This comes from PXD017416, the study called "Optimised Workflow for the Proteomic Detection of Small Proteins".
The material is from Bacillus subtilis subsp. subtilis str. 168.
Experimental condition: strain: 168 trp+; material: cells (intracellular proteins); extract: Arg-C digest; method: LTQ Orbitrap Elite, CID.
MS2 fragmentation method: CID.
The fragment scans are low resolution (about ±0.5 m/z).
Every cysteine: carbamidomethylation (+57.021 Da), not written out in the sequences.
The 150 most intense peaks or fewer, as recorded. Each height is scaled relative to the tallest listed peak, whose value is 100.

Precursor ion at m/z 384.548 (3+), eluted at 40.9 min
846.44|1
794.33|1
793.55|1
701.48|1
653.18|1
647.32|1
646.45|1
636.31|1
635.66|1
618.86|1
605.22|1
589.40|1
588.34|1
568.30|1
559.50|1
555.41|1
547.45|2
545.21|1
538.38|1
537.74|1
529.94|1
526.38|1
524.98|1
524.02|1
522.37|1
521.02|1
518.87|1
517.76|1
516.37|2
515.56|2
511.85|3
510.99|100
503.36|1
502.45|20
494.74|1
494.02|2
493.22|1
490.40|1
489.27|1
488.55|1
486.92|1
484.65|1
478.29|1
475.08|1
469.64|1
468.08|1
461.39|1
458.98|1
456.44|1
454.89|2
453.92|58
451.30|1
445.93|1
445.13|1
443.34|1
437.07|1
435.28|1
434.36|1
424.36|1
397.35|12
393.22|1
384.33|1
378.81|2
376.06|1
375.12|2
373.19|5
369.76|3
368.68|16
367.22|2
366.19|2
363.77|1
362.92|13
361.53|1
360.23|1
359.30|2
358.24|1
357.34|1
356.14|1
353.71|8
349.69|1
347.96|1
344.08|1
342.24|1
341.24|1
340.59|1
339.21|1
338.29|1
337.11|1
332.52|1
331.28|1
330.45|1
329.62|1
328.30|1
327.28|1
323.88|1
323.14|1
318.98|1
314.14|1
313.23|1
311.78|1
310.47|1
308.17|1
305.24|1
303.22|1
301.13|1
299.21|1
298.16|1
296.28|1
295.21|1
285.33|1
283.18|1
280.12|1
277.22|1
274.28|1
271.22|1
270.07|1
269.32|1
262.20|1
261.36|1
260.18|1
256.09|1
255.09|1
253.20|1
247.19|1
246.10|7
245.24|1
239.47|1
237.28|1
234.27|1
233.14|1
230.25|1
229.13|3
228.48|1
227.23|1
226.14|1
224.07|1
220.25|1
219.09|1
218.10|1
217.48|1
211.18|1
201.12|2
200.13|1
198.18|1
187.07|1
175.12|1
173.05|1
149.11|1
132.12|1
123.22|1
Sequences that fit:
1. MNLFVLMKR	90%
Molecular formula: C52H90N14O11S2
Theoretical neutral mass: 1150.6355 Da
Explained intensity: 66%
Bond coverage: 4 of 8
From protein: Electron transfer flavoprotein subunit beta (etfB, P94550)
Precursor neutral mass: 1150.622 Da
Order not shown by the fragments: F4-V5, L6-R9
Assigned peaks:
b2-NH3	229.13
b2	246.10
precursor-H2O^3	378.81
y6^2	397.35
y7^2	453.92
y8-NH3^2	502.45
y8^2	510.99
y4	547.45